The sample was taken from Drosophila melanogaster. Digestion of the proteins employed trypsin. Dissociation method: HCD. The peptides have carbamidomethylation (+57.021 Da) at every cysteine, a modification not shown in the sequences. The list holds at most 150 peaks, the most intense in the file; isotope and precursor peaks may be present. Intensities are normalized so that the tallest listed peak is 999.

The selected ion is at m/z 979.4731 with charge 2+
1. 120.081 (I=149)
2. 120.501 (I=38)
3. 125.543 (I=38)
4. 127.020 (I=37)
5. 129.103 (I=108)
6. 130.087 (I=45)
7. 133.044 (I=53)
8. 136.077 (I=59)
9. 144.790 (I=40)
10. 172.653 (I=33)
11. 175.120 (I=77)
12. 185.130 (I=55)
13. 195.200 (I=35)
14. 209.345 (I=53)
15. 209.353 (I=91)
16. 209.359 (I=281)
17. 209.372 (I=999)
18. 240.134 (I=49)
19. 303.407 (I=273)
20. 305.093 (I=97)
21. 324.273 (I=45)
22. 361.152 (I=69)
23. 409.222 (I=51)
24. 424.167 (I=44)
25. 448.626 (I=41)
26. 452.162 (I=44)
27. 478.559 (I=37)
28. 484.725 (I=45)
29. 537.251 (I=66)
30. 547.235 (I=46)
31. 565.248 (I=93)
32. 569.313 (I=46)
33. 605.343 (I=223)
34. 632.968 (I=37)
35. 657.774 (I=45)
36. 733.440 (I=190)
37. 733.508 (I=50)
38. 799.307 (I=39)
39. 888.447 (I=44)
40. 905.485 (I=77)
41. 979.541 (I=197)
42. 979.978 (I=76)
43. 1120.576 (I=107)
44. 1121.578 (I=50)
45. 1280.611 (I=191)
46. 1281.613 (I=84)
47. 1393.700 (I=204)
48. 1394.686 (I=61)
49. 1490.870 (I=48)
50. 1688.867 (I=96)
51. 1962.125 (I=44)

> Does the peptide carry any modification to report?
No, there is none to report.

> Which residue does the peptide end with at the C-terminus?
That is arginine (R).

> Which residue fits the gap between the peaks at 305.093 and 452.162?
The gap comes to 147.069. The residue that fits is phenylalanine (F), residue mass 147.068.

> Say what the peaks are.
y1+ (175.12); y3+ (409.22); y5+ (605.34); y6+ (733.44); y8+ (905.49); y10+ (1120.58); y11+ (1280.61); y12+ (1393.70); b3+ (305.09); b4+ (452.16); b5+ (565.25); b5-H2O+ (547.24); a4+ (424.17); a5+ (537.25); F immonium (120.08); C(cam) immonium (133.04); y10+ isotope (1121.58); y11+ isotope (1281.61)

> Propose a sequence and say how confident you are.
* SGCFLLCNTGDKPVFSR [99%]

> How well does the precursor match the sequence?
Error +6.7 ppm vs. calculated m/z 979.4666.

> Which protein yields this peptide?
glycerol kinase (Gk2, Q961K9), residues 299 to 315.

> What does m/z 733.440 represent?
It is y6+ at m/z 733.440: the last 6 residues (KPVFSR), charge 1+.

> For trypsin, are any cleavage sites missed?
No missed cleavages.